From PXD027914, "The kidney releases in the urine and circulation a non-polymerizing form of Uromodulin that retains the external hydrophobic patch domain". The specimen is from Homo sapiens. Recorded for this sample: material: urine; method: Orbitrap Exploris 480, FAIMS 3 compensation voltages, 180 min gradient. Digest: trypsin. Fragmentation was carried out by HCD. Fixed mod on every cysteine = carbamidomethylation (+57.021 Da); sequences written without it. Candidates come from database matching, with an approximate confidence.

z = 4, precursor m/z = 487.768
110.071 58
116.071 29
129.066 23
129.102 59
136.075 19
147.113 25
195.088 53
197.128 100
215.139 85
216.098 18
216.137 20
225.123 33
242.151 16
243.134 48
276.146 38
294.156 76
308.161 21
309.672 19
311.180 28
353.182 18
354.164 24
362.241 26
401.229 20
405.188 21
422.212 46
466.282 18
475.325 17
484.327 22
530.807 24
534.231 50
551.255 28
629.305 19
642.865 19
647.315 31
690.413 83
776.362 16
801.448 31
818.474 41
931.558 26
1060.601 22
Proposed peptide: HGVQELE[-18.0106]IELQSQLSKK, probability 85%
Modified residues: dehydration on E7
Formula: C85H142N24O28
Calculated monoisotopic mass: 1947.0425 Da
Matched intensity: 83%
Cleavages seen: 12 of 16
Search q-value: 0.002
Identified fragments:
- immonium H, 110.07
- y1-H2O, 129.10
- y1, 147.11
- b2, 195.09
- LE[-18.0106]-CO internal, 197.13
- EL-CO internal, 215.14
- QS internal, 216.10
- LE[-18.0106] internal, 225.12
- LQ internal, 242.15
- EL internal, 243.13
- b3-H2O, 276.15
- b3, 294.16
- ELE[-18.0106] internal, 354.16
- y3, 362.24
- y7-NH3++, 401.23
- b4-NH3, 405.19
- b4, 422.21
- y8++, 466.28
- y4, 475.33
- y9++, 530.81
- b5-NH3, 534.23
- b5, 551.26
- y11++, 642.87
- b6-NH3, 647.32
- y6, 690.41
- y7-NH3, 801.45
- y7, 818.47
- y8, 931.56
- y9, 1060.60